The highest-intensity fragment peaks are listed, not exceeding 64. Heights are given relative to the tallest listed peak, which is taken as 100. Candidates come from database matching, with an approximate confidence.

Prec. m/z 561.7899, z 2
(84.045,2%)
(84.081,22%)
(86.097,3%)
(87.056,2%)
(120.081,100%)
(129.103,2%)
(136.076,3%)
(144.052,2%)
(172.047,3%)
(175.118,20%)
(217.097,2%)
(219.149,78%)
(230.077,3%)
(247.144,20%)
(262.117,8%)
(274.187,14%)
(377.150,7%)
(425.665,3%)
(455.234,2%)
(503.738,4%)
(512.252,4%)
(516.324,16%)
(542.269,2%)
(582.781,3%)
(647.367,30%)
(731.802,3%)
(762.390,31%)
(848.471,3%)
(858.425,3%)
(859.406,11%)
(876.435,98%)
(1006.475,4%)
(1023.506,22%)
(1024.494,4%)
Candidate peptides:
1. VFNDMK[GG]VR (99%)
Modified residues: a diglycine remnant of ubiquitin on K6 | Formula: C48H79N15O14S | Explained intensity: 88% | Bond coverage: 7 of 7 | Precursor neutral mass: 1121.565 Da | Stretches of unproven order: none
Peak annotations:
(84.045,2%) <unknown>
(84.081,22%) <unknown>
(86.097,3%) <unknown>
(87.056,2%) <Imm-N>
(120.081,100%) <Imm-F>
(129.103,2%) <unknown>
(136.076,3%) <unknown>
(144.052,2%) <unknown>
(172.047,3%) <unknown>
(175.118,20%) <y1+>
(217.097,2%) <unknown>
(219.149,78%) <a2+>
(230.077,3%) <internal ND>
(247.144,20%) <b2+>
(262.117,8%) <internal FN>
(274.187,14%) <y2+>
(377.150,7%) <unknown>
(425.665,3%) <unknown>
(455.234,2%) <unknown>
(503.738,4%) <y7-NH3++>
(512.252,4%) <y7++>
(516.324,16%) <y3+>
(542.269,2%) <unknown>
(582.781,3%) <unknown>
(647.367,30%) <y4+>
(731.802,3%) <unknown>
(762.390,31%) <y5+>
(848.471,3%) <unknown>
(858.425,3%) <y6-H2O+>
(859.406,11%) <y6-NH3+>
(876.435,98%) <y6+>
(1006.475,4%) <y7-NH3+>
(1023.506,22%) <y7+>
(1024.494,4%) <unknown>

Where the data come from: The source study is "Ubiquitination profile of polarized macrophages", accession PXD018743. Sample origin: Mus musculus. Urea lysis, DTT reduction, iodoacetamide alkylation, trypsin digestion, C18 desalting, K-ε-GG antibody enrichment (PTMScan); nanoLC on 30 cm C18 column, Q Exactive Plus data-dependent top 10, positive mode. Digestion enzyme: trypsin. Fragmented using HCD.